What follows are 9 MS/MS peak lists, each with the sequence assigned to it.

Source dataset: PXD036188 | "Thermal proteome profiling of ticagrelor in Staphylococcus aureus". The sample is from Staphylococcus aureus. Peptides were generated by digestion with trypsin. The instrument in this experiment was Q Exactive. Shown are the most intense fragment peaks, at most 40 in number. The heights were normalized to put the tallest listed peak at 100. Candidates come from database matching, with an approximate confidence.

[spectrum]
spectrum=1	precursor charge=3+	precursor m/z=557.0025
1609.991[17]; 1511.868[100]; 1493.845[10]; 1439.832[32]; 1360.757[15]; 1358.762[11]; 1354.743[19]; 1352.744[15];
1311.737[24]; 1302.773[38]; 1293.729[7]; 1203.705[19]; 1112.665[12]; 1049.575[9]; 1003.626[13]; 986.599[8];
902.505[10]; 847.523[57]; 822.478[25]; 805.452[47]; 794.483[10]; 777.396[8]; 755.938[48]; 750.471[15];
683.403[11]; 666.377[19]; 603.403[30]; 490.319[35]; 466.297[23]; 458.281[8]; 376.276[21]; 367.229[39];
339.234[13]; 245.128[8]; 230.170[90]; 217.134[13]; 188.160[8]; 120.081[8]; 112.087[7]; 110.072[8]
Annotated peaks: y1 +K[TMT6plex] 376.28, y2 +N 490.32, y3 +L 603.40, y4 +F 750.47, y5 +P 847.52, y6 +R 1003.63, y8 +AE 1203.71, y9 +V 1302.77, b1 +[TMT6plex]-H 367.23, b2 +V 466.30, b4 +AE 666.38, b5 +R 822.48, b9 1293.73, y6-NH3 986.60, b5-NH3 805.45, b6-NH3 902.51, b7-NH3 1049.58, a1 339.23, a5 794.48, internal PF-CO 217.13, internal PF 245.13, immonium H 110.07, immonium R-NH3 112.09, immonium F 120.08, whole tag 230.17
Peptide call: [TMT6plex]-HVAERPFLNK[TMT6plex]
Confidence: 99%

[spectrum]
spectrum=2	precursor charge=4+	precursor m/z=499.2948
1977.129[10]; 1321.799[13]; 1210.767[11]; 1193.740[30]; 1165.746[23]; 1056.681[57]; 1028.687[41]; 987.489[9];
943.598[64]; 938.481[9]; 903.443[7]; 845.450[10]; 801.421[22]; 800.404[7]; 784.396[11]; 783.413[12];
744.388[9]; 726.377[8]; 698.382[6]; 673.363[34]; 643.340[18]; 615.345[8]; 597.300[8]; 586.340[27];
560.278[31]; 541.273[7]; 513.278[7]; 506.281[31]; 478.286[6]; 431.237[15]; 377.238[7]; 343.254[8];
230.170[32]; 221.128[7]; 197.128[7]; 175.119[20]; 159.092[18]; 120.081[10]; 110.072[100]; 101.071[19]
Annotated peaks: y1 +R 175.12, y3 +QQ 431.24, y4 +E 560.28, y5 +I 673.36, y6 +Q 801.42, y7 +H 938.48, b1 +[TMT6plex]-I 343.25, b3 +QD 586.34, b4 +K[TMT6plex] 943.60, b5 +I 1056.68, b6 +H 1193.74, b7 +Q 1321.80, y6-H2O 783.41, y6-NH3 784.40, a5 1028.69, a6 1165.75, immonium Q 101.07, immonium H 110.07, whole tag 230.17
Peptide call: [TMT6plex]-IQDK[TMT6plex]IHQIEQQR
Confidence: 99%

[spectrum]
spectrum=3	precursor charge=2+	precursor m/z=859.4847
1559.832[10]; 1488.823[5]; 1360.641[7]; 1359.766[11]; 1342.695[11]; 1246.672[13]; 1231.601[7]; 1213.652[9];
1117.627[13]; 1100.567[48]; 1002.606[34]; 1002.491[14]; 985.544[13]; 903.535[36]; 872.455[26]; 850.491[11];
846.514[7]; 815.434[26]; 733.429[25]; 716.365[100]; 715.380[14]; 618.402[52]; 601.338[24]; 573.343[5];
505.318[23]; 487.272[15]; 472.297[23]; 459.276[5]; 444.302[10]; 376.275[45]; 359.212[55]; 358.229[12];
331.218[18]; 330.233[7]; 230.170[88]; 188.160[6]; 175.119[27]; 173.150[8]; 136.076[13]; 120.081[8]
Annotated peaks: y1 +K[TMT6plex] 376.28, y2 +E 505.32, y3 +I 618.40, y4 +D 733.43, y5 +I 846.51, y6 +G 903.54, y7 +V 1002.61, y8 +D 1117.63, y9 +E 1246.67, y10 +I 1359.77, b1 +[TMT6plex]-E 359.21, b2 +I 472.30, b3 +E 601.34, b4 +D 716.37, b5 +V 815.43, b6 +G 872.46, b7 +I 985.54, b8 +D 1100.57, b9 +I 1213.65, b10 +E 1342.70, a1 331.22, a2 444.30, a3 573.34, whole tag 230.17
Peptide call: [TMT6plex]-EIEDVGIDIEK[TMT6plex]
Confidence: 99%

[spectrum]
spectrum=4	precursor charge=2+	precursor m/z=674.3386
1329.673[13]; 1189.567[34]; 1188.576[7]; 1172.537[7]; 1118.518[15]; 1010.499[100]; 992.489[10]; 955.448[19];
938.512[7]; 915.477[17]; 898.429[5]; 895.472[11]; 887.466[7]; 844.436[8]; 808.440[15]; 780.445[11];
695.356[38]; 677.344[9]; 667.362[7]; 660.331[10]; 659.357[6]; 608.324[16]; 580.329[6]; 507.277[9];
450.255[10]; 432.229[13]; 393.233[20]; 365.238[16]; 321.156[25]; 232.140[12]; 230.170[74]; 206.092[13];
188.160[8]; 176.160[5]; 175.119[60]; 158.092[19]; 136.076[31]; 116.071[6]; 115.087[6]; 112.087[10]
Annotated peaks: y1 +R 175.12, y8 898.43, y9 +G 955.45, b1 +[TMT6plex]-Y 393.23, b2 +G 450.26, b3 +G 507.28, b4 +T 608.32, b5 +S 695.36, b6 +I 808.44, b7 +S 895.47, b8 +D 1010.50, y1-NH3 158.09, y2-NH3 321.16, b5-H2O 677.34, b8-H2O 992.49, a1 365.24, a4 580.33, a5 667.36, a6 780.45, immonium R-NH3 112.09, immonium Y 136.08, whole tag 230.17
Peptide call: [TMT6plex]-YGGTSISDYR
Confidence: 99%

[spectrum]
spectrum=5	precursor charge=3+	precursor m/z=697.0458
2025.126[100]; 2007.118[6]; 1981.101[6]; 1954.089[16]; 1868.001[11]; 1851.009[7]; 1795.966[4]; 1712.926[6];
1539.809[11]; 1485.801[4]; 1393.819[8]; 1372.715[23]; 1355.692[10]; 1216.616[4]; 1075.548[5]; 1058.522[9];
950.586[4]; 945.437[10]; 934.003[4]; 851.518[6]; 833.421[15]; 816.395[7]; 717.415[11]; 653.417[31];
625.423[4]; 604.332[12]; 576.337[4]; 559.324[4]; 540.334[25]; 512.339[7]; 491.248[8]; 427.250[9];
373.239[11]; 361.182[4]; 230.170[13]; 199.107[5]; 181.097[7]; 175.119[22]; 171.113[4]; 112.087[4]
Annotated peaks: y1 +R 175.12, y3 +GE 361.18, y3²⁺ 181.10, y7 833.42, y9 +IE 1075.55, y12 +PTV 1372.72, y13 +I 1485.80, y15 +NL 1712.93, b2 +[TMT6plex]-M[Oxidation]N 491.25, b3 +L 604.33, b4 +I 717.42, y7-NH3 816.40, y8-NH3 945.44, y9-NH3 1058.52, y12-NH3 1355.69, b2-CH4SO 427.25, b3-CH4SO 540.33, b4-CH4SO 653.42, b6-CH4SO 851.52, b7-CH4SO 950.59, b15-CH4SO 1851.01, a3 576.34, immonium R-NH3 112.09, whole tag 230.17
Peptide call: [TMT6plex]-M[Oxidation]NLIPTVIETTNRGER
Confidence: 99%

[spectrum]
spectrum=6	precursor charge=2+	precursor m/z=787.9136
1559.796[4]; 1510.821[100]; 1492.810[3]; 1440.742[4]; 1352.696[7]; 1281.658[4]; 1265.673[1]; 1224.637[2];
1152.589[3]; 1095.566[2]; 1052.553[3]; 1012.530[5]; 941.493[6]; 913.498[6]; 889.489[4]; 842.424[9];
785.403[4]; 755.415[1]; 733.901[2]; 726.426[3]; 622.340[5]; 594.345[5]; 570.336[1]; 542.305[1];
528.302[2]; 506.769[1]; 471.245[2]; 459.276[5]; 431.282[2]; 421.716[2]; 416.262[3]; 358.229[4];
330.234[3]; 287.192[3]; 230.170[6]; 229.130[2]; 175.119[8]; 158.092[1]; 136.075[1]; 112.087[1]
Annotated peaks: y1 +R 175.12, y4 +GLA 416.26, b1 +[TMT6plex]-G 287.19, b2 +A 358.23, b3 +T 459.28, b4 +Y 622.34, b5 +Y 785.40, b6 +G 842.42, b7 +V 941.49, b8 +A 1012.53, y1-NH3 158.09, y2-NH3 229.13, y6-CH4SO 570.34, y8-CH4SO 726.43, y9-CH4SO 889.49, y10-CH4SO 1052.55, y12-CH4SO 1224.64, b9-CH4SO 1095.57, b10-CH4SO 1152.59, b11-CH4SO 1265.67, a2 330.23, a3 431.28, a4 594.35, a7 913.50, immonium R-NH3 112.09, immonium Y 136.08, whole tag 230.17
Peptide call: [TMT6plex]-GATYYGVAM[Oxidation]GLAR
Confidence: 99%

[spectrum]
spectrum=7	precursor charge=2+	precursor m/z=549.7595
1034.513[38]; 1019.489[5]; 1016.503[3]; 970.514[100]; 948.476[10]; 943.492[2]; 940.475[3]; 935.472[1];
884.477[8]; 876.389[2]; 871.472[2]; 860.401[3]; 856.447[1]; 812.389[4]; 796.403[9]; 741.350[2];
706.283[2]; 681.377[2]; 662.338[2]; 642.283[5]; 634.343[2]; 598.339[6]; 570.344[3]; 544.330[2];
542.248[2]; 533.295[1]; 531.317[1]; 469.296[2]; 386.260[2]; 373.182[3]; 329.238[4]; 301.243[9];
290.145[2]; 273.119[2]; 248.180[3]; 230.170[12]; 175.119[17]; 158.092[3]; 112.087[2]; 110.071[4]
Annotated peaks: y1 +R 175.12, y2 +D 290.15, b1 +[TMT6plex]-V 329.24, b2 +G 386.26, b3 +M[Oxidation] 533.30, b4 +E 662.34, y1-NH3 158.09, y2-NH3 273.12, y3-CH4SO 373.18, y6-CH4SO 706.28, b3-CH4SO 469.30, b4-CH4SO 598.34, b6-CH4SO 860.40, a1 301.24, a4 634.34, immonium R-NH3 112.09, whole tag 230.17
Peptide call: [TMT6plex]-VGM[Oxidation]EM[Oxidation]DR
Confidence: 90%

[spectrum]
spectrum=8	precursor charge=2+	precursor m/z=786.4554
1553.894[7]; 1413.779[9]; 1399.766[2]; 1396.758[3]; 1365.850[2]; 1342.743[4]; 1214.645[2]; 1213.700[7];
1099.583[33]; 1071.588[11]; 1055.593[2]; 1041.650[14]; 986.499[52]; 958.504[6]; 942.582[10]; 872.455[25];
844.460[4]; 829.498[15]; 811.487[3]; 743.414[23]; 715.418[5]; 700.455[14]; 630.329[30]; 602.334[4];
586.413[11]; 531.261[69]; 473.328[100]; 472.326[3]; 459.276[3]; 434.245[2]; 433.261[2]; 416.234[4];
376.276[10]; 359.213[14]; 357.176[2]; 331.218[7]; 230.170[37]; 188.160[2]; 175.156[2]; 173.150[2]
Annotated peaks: y1 +K[TMT6plex] 376.28, y2 +P 473.33, y3 +L 586.41, y4 +N 700.46, y5 +E 829.50, y6 +I 942.58, y7 +V 1041.65, y9 +GD 1213.70, b1 +[TMT6plex]-E 359.21, b2 +G 416.23, b3 +D 531.26, b4 +V 630.33, b5 +I 743.41, b6 +E 872.46, b7 +N 986.50, b8 +L 1099.58, y5-H2O 811.49, a1 331.22, a4 602.33, a5 715.42, a6 844.46, a7 958.50, a8 1071.59, internal IEN 357.18, whole tag 230.17
Peptide call: [TMT6plex]-EGDVIENLPK[TMT6plex]
Confidence: 99%

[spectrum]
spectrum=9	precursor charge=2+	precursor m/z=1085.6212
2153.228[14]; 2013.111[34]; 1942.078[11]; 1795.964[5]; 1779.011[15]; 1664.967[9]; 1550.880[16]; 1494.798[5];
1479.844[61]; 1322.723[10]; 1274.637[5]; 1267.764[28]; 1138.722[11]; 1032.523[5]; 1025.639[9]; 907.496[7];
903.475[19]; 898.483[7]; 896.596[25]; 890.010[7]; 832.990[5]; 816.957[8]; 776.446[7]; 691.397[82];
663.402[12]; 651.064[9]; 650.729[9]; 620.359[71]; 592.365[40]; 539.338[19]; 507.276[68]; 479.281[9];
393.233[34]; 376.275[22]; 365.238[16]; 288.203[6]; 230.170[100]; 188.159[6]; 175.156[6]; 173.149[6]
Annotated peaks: y1 +K[TMT6plex] 376.28, y2 +Y 539.34, y3 +K[TMT6plex] 896.60, y4 +E 1025.64, y5 +L 1138.72, y6 +E 1267.76, y8 +PD 1479.84, y9 +A 1550.88, b1 +[TMT6plex]-Y 393.23, b2 +N 507.28, b3 +L 620.36, b4 +A 691.40, b6 +PD 903.48, b7 +E 1032.52, b9 +LE 1274.64, a1 365.24, a2 479.28, a3 592.37, a4 663.40, whole tag 230.17
Peptide call: [TMT6plex]-YNLAPDELEK[TMT6plex]YK[TMT6plex]
Confidence: 99%